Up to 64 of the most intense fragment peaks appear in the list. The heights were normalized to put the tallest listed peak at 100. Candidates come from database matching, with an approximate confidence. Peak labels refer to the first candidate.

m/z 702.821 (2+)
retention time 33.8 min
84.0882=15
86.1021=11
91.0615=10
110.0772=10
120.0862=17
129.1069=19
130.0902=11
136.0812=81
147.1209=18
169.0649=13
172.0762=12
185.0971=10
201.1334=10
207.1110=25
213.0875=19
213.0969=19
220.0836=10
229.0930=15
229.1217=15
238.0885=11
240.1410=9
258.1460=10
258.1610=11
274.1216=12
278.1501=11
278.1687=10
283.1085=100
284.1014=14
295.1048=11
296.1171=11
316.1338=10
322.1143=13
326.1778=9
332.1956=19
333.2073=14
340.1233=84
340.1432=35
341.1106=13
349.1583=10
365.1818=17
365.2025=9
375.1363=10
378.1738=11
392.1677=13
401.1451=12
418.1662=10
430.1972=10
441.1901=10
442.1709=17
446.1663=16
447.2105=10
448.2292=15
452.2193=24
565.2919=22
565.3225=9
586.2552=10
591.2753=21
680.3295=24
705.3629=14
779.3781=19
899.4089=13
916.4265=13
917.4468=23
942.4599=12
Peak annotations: 130.0902 = y1-NH3 | 207.1110 = a2 | 278.1501 = y2 | 349.1583 = b3 | 365.1818 = y3 | 446.1663 = b4-NH3 | 452.2193 = y4 | 565.2919 = y5 | 680.3295 = y6 | 779.3781 = y7 | 942.4599 = y8
Leading candidate: YANNYVDLSSMK
Confidence in the match: 0.99
PTMs: none | Elemental formula: C61H93N15O21S | Calculated mass: 1403.6391 Da | Cleavages seen: 8 of 11 | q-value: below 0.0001 | Observed mass: 1403.627 Da | Order not fixed by the main ion series: Y1-N3, M11-K12

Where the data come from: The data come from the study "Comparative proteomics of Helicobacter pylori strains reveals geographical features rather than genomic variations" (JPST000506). Sample conditions: organism: Helicobacter pylori. Digested with trypsin.